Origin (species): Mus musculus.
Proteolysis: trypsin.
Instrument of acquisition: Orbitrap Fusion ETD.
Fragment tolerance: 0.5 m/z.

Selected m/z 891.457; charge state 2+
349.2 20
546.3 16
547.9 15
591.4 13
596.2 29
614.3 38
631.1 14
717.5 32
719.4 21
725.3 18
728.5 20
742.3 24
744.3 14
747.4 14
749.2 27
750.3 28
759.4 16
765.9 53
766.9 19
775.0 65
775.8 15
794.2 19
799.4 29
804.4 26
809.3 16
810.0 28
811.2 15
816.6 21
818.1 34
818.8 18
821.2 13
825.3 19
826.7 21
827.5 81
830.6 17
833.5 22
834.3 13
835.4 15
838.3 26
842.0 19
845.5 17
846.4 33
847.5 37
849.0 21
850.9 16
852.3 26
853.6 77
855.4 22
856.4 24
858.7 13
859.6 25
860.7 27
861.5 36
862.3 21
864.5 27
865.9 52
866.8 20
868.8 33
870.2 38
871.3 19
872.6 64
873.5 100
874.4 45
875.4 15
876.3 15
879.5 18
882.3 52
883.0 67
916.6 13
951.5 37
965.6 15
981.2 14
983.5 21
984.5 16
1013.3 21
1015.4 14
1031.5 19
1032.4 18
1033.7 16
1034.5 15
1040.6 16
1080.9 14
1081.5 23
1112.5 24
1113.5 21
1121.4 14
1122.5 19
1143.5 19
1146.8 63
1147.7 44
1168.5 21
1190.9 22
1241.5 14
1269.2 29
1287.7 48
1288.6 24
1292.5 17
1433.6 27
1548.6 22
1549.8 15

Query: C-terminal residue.
Lysine, written K.

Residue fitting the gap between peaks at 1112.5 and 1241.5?
Gap 129.0: glutamate (E), residue mass 129.0.

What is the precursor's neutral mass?
1780.899 Da [(m/z − 1.00728) × 2].

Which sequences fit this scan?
{"YYTLEEIQKHKDSK": 0.99}

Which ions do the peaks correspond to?
y3 (349.2); y5 (614.3); y6 (742.3); y7 (870.2); y8 (983.5); y9 (1112.5); y10 (1241.5); y12^2+ (728.5); b6 (799.4); b8 (1040.6); b9 (1168.5); b11 (1433.6); b11^2+ (717.5); b12 (1548.6); b12^2+ (775.0); y6-NH3 (725.3); b10-H2O (1287.7); precursor-H2O^2+ (882.3); y7 isotope (871.3); y8 isotope (984.5); y9 isotope (1113.5); b12 isotope (1549.8)